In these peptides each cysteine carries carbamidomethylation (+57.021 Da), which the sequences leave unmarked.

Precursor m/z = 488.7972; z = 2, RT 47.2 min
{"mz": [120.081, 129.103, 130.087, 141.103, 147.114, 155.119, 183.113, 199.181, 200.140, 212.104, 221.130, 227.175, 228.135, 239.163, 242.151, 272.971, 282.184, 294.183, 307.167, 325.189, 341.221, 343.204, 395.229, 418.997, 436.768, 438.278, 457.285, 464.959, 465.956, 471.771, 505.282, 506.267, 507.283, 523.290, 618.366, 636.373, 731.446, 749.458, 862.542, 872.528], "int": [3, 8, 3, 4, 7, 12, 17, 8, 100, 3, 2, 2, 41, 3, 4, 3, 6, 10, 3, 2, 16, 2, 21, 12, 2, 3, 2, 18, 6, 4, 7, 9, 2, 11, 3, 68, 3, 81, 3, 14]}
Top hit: NLILQTFK - 0.99
PTMs: none
Elemental formula: C46H77N11O12
Matched intensity: 77%
Residues whose order the peaks leave open: none
Peak labels: Imm-F 120.081, y1-H2O 129.103, y1-NH3 130.087, y1 147.114, internal LI-CO 199.181, a2 200.140, internal LI 227.175, b2 228.135, internal LQ 242.151, y2 294.183, b3 341.221, y3 395.229, y4-H2O 505.282, y4-NH3 506.267, y4 523.290, y5-H2O 618.366, y5 636.373, y6-H2O 731.446, y6 749.458, y7 862.542

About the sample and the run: The biological source of the sample is Homo sapiens. Precursors were fragmented using HCD.